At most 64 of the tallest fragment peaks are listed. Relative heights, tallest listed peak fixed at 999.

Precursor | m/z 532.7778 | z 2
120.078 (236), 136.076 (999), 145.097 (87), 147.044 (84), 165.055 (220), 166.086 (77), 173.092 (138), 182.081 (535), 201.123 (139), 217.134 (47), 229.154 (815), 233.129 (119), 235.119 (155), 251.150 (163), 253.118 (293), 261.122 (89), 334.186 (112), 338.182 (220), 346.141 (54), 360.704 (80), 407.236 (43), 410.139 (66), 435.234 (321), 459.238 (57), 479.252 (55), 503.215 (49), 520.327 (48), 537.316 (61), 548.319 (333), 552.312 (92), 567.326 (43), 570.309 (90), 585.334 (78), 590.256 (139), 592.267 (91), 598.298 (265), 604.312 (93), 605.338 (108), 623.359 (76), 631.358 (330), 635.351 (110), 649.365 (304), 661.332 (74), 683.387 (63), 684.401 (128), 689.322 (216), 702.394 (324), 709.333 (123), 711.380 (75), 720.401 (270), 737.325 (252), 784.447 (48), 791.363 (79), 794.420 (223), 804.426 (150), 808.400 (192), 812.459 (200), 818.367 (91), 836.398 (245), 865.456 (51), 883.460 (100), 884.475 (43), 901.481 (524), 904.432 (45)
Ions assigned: 182.081: y1, 253.118: y2, 604.312: y5, 804.426: y7, 901.481: y8, 261.122: b2, 598.298: b5, 711.380: b6, 883.460: b8, 794.420: b7-H2O, 865.456: b8-H2O, 233.129: a2, 683.387: a6, 338.182: SIH internal, 435.234: PSIH internal, 548.319: PSIHI internal, 649.365: PSIHIT internal, 136.076: Y immonium
Best hit: YPSIHITAY - 99%
Theoretical neutral mass: 1063.5338 Da; Error: +6.8 ppm; Explained intensity: 43%; Bonds covered: 7 of 8; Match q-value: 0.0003; Protein match: Prolyl endopeptidase-like (PREPL, Q4J6C6); Species: Homo sapiens

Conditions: Species: Homo sapiens. Recorded for this sample: strain: C1R.B*35:01; material: B-lymphoblastoid cells; genotype: transfected with HLA-B*35:01; treatment: uninfected; extract: HLA class I peptides immunopurified with W6/32 antibody; fraction: pool 1. Note that the peptides were measured with no protease digestion. Instrument for these spectra: Q Exactive.